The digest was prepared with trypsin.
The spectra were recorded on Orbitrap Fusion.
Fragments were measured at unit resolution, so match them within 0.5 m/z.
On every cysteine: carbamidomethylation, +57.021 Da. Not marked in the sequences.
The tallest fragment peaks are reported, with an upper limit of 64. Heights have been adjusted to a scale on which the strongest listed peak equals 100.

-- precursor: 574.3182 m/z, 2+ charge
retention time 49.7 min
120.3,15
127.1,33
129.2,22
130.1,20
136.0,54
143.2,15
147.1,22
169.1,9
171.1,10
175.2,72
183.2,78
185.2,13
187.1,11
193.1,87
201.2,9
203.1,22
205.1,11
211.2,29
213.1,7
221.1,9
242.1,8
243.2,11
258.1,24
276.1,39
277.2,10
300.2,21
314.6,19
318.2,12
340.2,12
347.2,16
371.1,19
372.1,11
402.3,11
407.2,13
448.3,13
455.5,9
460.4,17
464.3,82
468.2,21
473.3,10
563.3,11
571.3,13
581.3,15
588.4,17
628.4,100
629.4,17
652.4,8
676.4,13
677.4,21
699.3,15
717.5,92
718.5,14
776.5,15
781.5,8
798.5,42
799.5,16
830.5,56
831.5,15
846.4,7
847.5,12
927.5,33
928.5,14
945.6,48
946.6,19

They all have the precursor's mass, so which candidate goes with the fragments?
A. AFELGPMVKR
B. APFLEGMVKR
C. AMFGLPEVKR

Answer: C

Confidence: 0.99
Peak assignments:
ion	m/z
y5	628.4
y1 or a2	175.2
y8	945.6
y7	798.5
b2	203.1
y8 13C	946.6
y5 13C	629.4
y7 13C	799.5
b2-H2O	185.2
b4	407.2
y3	402.3
y8^2	473.3
y7-NH3	781.5